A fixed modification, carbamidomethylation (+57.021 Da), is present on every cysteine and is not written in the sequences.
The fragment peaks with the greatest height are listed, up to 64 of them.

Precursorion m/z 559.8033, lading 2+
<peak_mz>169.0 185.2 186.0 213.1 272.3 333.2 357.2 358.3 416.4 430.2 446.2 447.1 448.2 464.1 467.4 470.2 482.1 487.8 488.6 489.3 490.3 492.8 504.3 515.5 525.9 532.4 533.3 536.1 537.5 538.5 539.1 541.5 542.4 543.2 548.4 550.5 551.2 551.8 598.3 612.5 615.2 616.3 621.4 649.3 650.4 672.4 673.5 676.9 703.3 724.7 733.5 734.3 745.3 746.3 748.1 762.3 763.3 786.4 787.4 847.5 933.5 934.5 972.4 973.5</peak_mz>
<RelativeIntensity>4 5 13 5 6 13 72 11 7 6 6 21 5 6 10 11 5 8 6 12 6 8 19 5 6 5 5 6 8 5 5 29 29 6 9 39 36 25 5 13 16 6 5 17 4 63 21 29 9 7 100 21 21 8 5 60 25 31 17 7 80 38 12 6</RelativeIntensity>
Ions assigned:
ion	m/z
b2-NH3	169.0
b2	186.0
b3	333.2
y3	357.2
y3 isotope	358.3
b4-NH3	430.2
b4	447.1
b4 isotope	448.2
y8++	467.4
y4	504.3
parent-H2O++	550.5
b6-NH3	598.3
b6	615.2
b6 isotope	616.3
y6	672.4
y6 isotope	673.5
b7-NH3	745.3
b7-NH3 isotope	746.3
b7	762.3
b7 isotope	763.3
y7	786.4
y7 isotope	787.4
y8	933.5
y8 isotope	934.5
b9	972.4
b9 isotope	973.5
Likeliest peptide: GQFNPAFPLK
Probability: 99%
Mods: none
Elemental formula: C54H79N13O13
Precursor error: +0.0 ppm
Explained intensity: 56%
Bonds covered: 6 of 9
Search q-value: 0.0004
From protein: Uncharacterized protein (KP509_38G018500, A0A8T2Q2X5)
Position in protein: 225-234
Neutral mass: 1117.592 Da

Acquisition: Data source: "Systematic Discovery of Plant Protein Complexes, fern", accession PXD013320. The sample material stems from Ceratopteris richardii. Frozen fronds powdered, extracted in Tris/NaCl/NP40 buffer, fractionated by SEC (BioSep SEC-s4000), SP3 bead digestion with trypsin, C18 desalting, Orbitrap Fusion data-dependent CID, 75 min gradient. Sample details: run type: fraction series; material: frond extract; extract: native extract, size exclusion chromatography. The sample was digested using trypsin. Acquisition instrument: Orbitrap Fusion. Fragment m/z values are accurate only to about 0.5.